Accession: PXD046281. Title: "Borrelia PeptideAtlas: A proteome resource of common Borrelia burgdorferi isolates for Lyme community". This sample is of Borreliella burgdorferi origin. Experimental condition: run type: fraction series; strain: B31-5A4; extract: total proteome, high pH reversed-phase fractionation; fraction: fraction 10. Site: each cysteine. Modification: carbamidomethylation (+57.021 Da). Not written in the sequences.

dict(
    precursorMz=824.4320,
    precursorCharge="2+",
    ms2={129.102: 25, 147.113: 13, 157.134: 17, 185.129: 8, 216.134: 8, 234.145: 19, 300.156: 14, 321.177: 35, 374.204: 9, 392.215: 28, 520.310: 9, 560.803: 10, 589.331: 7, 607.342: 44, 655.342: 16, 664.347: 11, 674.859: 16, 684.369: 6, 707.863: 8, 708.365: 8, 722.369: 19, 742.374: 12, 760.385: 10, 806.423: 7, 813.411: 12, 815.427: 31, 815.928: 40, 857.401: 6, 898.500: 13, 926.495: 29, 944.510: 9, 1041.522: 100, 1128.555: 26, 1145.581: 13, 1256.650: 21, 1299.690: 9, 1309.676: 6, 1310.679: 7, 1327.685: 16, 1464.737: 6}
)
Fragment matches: 129.102: y1-18; 147.113: y1; 157.134: a2; 185.129: b2; 216.134: y2-18; 234.145: y2; 300.156: b3; 321.177: y3; 374.204: y4-18; 392.215: y4; 520.310: y5; 560.803: y10(2+); 589.331: y6-18; 607.342: y6; 655.342: b12-18(2+); 664.347: b12(2+); 674.859: y12(2+); 684.369: b6; 707.863: b13(2+); 708.365: b13(2+) isotope; 722.369: y7; 742.374: b14-18(2+); 813.411: b7; 815.427: precursor-18(2+); 815.928: precursor-18(2+) isotope; 898.500: a8; 926.495: b8; 1041.522: b9; 1128.555: b10; 1256.650: b11; 1299.690: a12; 1309.676: b12-18; 1310.679: b12-18 isotope; 1327.685: b12
Assignment: ALDLDRELN(+0.98)SKASSK 0.99
Modified residues: deamidation on N9
Monoisotopic mass: 1646.8475 Da
Stretches of unproven order: A1-L2, L4-D5